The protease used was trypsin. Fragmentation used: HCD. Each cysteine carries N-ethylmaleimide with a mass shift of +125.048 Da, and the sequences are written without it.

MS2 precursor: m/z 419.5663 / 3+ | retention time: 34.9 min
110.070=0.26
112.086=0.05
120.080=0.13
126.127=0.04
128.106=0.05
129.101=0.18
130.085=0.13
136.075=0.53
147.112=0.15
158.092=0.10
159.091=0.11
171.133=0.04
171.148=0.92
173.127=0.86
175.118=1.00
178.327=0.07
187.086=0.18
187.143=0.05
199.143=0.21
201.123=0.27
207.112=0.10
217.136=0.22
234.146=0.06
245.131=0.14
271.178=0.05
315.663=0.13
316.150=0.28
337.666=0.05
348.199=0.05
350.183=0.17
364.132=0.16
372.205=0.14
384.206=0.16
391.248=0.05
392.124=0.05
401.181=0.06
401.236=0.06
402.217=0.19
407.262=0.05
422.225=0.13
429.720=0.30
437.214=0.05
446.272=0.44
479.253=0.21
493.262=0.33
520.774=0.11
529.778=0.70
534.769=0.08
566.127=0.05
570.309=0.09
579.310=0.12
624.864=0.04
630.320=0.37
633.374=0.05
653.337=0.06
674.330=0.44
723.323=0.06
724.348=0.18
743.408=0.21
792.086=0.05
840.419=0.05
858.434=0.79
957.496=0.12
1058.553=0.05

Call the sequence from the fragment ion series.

Precursor neutral mass is 1255.677 Da (m/z 419.5663, charge state 3+).

The y series is read from the C-terminus and starts from water plus a proton (19.018):
y1 147.112: +128.094 = K
y2 234.146: +87.034 = S
y4 422.225: +188.079 = a mass that would fit G + M, or S + T
y5 493.262: +71.037 = A
y6 630.320: +137.058 = H
y7 743.408: +113.088 = L/I
y8 858.434: +115.026 = D
y9 957.496: +99.062 = V
y10 1058.553: +101.057 = T
MH+ exceeds the last y ion by 198.13, corresponding to tentatively V + V

That gives [198.13]TVDLHA[188.079]SK; these steps do not settle the rest. L = Leu or Ile.

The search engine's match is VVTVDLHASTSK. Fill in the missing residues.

198.13: VV, 198.137 by calculation
188.079: ST, 188.080 by calculation
Its calculated mass is 1255.677 Da, and the precursor gives 1255.677.

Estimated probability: 0.99
Annotated peaks:
- 147.112: y1 +K
- 234.146: y2 +S
- 422.225: y4 +ST
- 493.262: y5 +A
- 630.320: y6 +H
- 315.663: y6 2+
- 743.408: y7 +L
- 372.205: y7 2+
- 858.434: y8 +D
- 429.720: y8 2+
- 957.496: y9 +V
- 479.253: y9 2+
- 1058.553: y10 +T
- 529.778: y10 2+
- 579.310: y11 2+ +V
- 199.143: b2 +VV
- 129.101: y1-H2O
- 130.085: y1-NH3
- 840.419: y8-H2O
- 520.774: y10-H2O 2+
- 570.309: y11-H2O 2+
- 171.148: a2
- 173.127: int. VT-CO
- 201.123: int. VT
- 316.150: int. TVD
- 437.214: int. DLHA
- 110.070: imm H